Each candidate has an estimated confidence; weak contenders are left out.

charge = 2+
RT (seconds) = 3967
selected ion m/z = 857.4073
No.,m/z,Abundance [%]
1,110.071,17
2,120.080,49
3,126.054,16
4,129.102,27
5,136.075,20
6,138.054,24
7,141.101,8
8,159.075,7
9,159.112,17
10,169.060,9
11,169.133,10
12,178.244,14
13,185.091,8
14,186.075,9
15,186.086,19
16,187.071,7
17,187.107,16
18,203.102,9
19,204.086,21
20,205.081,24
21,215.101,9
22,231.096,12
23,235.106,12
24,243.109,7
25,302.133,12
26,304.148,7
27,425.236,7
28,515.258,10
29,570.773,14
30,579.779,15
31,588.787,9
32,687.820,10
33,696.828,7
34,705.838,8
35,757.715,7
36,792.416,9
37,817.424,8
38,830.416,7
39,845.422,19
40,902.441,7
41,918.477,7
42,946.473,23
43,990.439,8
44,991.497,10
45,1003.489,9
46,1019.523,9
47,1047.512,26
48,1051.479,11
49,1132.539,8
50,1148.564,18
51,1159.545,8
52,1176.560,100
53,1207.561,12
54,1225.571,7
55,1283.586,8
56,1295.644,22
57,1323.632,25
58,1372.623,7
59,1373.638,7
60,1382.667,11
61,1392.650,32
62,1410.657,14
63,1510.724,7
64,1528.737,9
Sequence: GQGVFREATTEFSVDA
Confidence: very high, 99%
Formula: C74H112N20O27
Precursor mass error: -0.3 ppm
Protein: Filamin-A (FLNA, P21333)
Protein positions: 1267-1282
Peak assignments: 1176.56 b11, 120.08 immonium F, 1392.65 b13-H2O, 1047.51 b10, 1323.63 b12, 205.08 y2, 946.47 b9, 186.09 b2, 845.42 b8, 1148.56 a11, 159.11 internal-SV-CO, 187.11 internal-SV, 579.78 b11-H2O²⁺, 1410.66 b13, 235.11 internal-FS, 302.13 internal-EAT, 231.10 internal-TE, 1207.56 y11-H2O, 1382.67 a13, 515.26 b10-H2O²⁺, 215.10 internal-VD, 1019.52 a10, 588.79 b11²⁺, 169.06 b2-NH3, 203.10 internal-TT, 1528.74 y14, 185.09 internal-TT-H2O, 705.84 b13²⁺, 1159.55 b11-NH3, 817.42 a8, 187.07 y2-H2O, 304.15 y3, 1225.57 y11, 696.83 b13-H2O²⁺, 243.11 b3, 1373.64 y12+i, 1372.62 y12, 918.48 a9, 1510.72 y14-H2O

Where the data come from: Organism(s): Homo sapiens. Recorded for this sample: material: tumor tissue; clinical group: clear cell renal cell carcinoma; extract: HLA class II peptides (Tü39 and L243 immunoprecipitation). Digestion protocol: none (no protease). Instrument: LTQ Orbitrap; fragmentation: HCD.